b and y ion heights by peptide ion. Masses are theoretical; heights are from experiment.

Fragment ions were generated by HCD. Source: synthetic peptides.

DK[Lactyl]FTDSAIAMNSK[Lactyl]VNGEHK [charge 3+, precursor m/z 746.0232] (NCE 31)
147.113	32	y1
207.111	1	y3(2+)
284.172	19	y2
316.150	100	b2
342.177	26	y6(2+)
413.214	3	y3
463.219	18	b3
470.236	15	y4
485.751	1	y8(2+)
542.773	1	y9(2+)
564.266	9	b4
584.279	21	y5
608.293	6	y10(2+)
643.812	10	y11(2+)
679.293	1	b5
683.347	24	y6
700.354	9	y12(2+)
735.872	3	y13(2+)
766.325	1	b6
779.388	9	y14(2+)
836.902	2	y15(2+)
883.463	10	y7
887.425	2	y16(2+)
912.428	3	b16(2+)
950.447	3	b8
960.960	5	y17(2+)
970.495	15	y8
1045.478	3	b18(2+)
1084.538	23	y9
1152.524	1	b10
1215.579	18	y10
1286.616	23	y11
1399.700	4	y12
1470.737	1	y13
1557.769	2	y14
1672.796	1	y15

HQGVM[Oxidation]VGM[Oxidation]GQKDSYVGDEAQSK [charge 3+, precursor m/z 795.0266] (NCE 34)
147.113	20	y1
181.605	13	y3(2+)
234.145	53	y2
266.125	100	b2
285.129	5	b5(2+)
323.146	11	b3
362.203	22	y3
363.174	7	b7(2+)
422.215	23	b4
433.241	31	y4
562.283	42	y5
569.250	20	b5
650.792	6	b12(2+)
663.812	9	y12(2+)
668.318	29	b6
677.310	12	y6
694.308	7	b13(2+)
725.340	17	b7
734.332	88	y7
756.352	12	y14(2+)
775.840	7	b14(2+)
833.400	45	y8
858.381	12	y16(2+)
872.375	12	b8
907.915	6	y17(2+)
911.398	7	b17(2+)
996.463	31	y9
1057.455	16	b10
1059.478	17	y20(2+)
1083.495	55	y10
1198.522	53	y11
1326.617	17	y12
1511.697	10	y14

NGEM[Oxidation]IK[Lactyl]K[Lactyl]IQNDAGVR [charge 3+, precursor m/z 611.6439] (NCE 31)
172.072	2	b2
175.119	50	y1
274.187	4	y2
301.114	2	b3
331.209	91	y3
380.191	7	y7(2+)
402.246	54	y4
436.733	1	y8(2+)
448.150	22	b4
481.237	1	b7(2+)
517.273	22	y5
536.791	3	y9(2+)
537.779	2	b8(2+)
631.316	62	y6
636.849	16	y10(2+)
716.343	1	b11(2+)
759.374	100	y7
831.430	13	y13(2+)
872.458	41	y8
961.466	20	b7
1072.575	25	y9
1272.691	10	y10
1385.775	4	y11

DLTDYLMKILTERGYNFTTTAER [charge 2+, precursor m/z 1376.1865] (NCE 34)
175.119	99	y1
229.118	100	b2
330.166	28	b3
445.193	20	b4
608.256	37	b5
721.340	24	b6
852.381	16	b7

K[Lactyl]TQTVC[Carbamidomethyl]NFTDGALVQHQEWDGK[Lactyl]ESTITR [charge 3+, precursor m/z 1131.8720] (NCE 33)
175.119	40	y1
276.167	10	y2
302.171	44	b2
430.230	76	b3
490.298	8	y4
531.277	11	b4
577.330	24	y5
706.373	9	y6
829.892	12	y13(2+)
963.511	100	y8
1064.027	12	y18(2+)
1078.537	23	y9
1264.617	41	y10
1393.659	32	y11
1521.718	24	y12
1658.777	32	y13
1786.835	16	y14

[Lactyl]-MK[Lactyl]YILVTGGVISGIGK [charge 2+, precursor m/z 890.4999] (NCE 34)
147.113	5	y1
204.069	3	b1
204.134	18	y2
317.218	3	y3
374.240	10	y4
404.185	100	b2
461.272	22	y5
554.291	1	b9(2+)
567.248	51	b3
574.356	10	y6
673.424	1	y7
680.332	24	b4
730.446	6	y8
787.467	19	y9
793.416	9	b5
888.515	24	y10
892.485	3	b6
987.583	17	y11
1100.667	19	y12
1107.575	2	b9
1213.751	8	y13
1376.815	6	y14

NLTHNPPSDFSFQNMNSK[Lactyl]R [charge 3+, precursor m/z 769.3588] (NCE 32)
175.119	100	y1
228.134	35	b2
290.646	5	b5(2+)
329.182	12	b3
375.235	19	y2
387.698	3	b7(2+)
462.267	34	y3
488.728	29	b9(2+)
548.764	24	y8(2+)
562.262	3	b10(2+)
576.310	67	y4
580.284	61	b5
677.337	20	b6
707.350	71	y5
743.341	39	b13(2+)
800.363	8	b14(2+)
821.393	99	y6
863.896	5	y14(2+)
949.452	60	y7
976.448	60	b9
1096.513	41	y18(2+)
1096.520	41	y8
1123.517	15	b10
1183.552	7	y9
1210.549	15	b11
1330.621	4	y10
1357.617	5	b12
1629.733	2	y13
1840.828	3	y15

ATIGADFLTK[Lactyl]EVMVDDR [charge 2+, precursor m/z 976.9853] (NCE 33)
173.092	14	b2
175.119	46	y1
286.176	2	b3
290.146	70	y2
343.198	10	b4
405.173	29	y3
414.235	6	b5
504.241	29	y4
529.262	6	b6
635.282	39	y5
676.330	3	b7
734.350	36	y6
789.414	2	b8
834.401	6	y14(2+)
863.393	44	y7
1063.509	41	y8
1164.557	100	y9
1277.641	59	y10
1424.709	33	y11
1539.736	36	y12
1610.773	13	y13
1667.795	24	y14

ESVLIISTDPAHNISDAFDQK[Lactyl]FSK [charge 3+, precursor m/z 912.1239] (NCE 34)
147.113	19	y1
217.082	30	b2
234.145	31	y2
316.150	100	b3
381.213	44	y3
429.234	44	b4
542.318	13	b5
581.329	23	y4
709.388	32	y5
736.357	3	y12(2+)
804.886	24	y13(2+)
824.415	21	y6
888.931	69	y15(2+)
946.445	11	y16(2+)
971.483	17	y7
996.969	3	y17(2+)
1040.484	29	y18(2+)
1042.520	29	y8
1097.027	34	y19(2+)
1153.569	18	y20(2+)
1157.547	11	y9
1210.111	5	y21(2+)
1244.579	49	y10
1259.645	5	y22(2+)
1357.663	18	y11
1471.706	28	y12
1608.765	10	y13
1776.855	6	y15

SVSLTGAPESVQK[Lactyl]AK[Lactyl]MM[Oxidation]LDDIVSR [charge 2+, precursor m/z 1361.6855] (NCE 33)
175.119	91	y1
187.108	33	b2
262.151	69	y2
274.140	34	b3
361.219	48	y3
474.303	100	y4
589.330	87	y5
616.330	18	b7
704.357	30	y6
817.441	30	y7
964.477	49	y8
1054.024	33	y17(2+)
1095.517	72	y9
1295.633	65	y10
1366.671	96	y11
1566.787	17	y12
1694.845	27	y13

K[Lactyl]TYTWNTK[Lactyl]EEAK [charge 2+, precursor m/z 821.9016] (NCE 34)
147.113	44	y1
218.150	39	y2
302.171	100	b2
347.193	14	y3
465.234	39	b3
476.235	47	y4
566.282	21	b4
648.809	13	b9(2+)
676.351	32	y5
777.399	66	y6
891.442	88	y7
1077.521	88	y8
1178.569	73	y9
1341.632	95	y10
1442.680	30	y11